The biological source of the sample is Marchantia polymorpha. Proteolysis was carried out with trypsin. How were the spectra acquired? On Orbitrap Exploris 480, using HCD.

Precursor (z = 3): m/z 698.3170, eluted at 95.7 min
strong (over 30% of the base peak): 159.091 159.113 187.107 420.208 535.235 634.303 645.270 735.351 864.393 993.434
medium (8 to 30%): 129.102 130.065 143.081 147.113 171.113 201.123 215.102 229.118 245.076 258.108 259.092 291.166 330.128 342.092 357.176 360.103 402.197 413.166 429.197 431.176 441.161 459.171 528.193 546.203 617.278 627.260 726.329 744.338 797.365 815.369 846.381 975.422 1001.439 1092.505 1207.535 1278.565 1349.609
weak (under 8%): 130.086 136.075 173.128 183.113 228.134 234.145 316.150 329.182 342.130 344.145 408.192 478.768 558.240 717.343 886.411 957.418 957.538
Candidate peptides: {"SVEDDVVAADVEETVDEGSK": "99%"}
Modified residues: none | Formula: C85H137N21O40 | Monoisotopic mass: 2091.9332 Da | Mass error: -1.9 ppm | Bonds covered: 18 of 19 | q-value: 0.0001 | From protein: RNA helicase (AXG93_1467s1250, A0A176WLM4) | Position in protein: 23-42 | Protein's organism: Marchantia polymorpha | Stretches of unproven order: S1-V2
Annotated peaks:
- y1 +K, 147.113
- y2 +S, 234.145
- y3 +G, 291.166
- y4 +E, 420.208
- y5 +D, 535.235
- y6 +V, 634.303
- y7 +T, 735.351
- y8 +E, 864.393
- y9 +E, 993.434
- y10 +V, 1092.505
- y11 +D, 1207.535
- y12 +A, 1278.565
- y13 +A, 1349.609
- b2 +SV, 187.107
- b3 +E, 316.150
- b4 +D, 431.176
- b5 +D, 546.203
- b6 +V, 645.270
- b7 +V, 744.338
- b8 +A, 815.369
- b9 +A, 886.411
- b10 +D, 1001.439
- y1-H2O, 129.102
- y1-NH3, 130.086
- y4-H2O, 402.197
- y6-NH3, 617.278
- y7-H2O, 717.343
- y8-H2O, 846.381
- y9-H2O, 975.422
- b4-H2O, 413.166
- b5-H2O, 528.193
- b6-H2O, 627.260
- b7-H2O, 726.329
- b8-H2O, 797.365
- a2, 159.113
- internal AA, 143.081
- internal VA, 171.113
- internal TV-CO, 173.128
- internal TV-H2O, 183.113
- internal TV, 201.123
- internal DV, 215.102
- internal VE, 229.118
- internal ED, 245.076
- internal AAD, 258.108
- internal EE, 259.092
- internal DDV, 330.128
- internal EDD-H2O, 342.092
- internal VED, 344.145
- internal VAAD, 357.176
- internal EDD, 360.103
- internal DDVV, 429.197
- internal VEDD, 459.171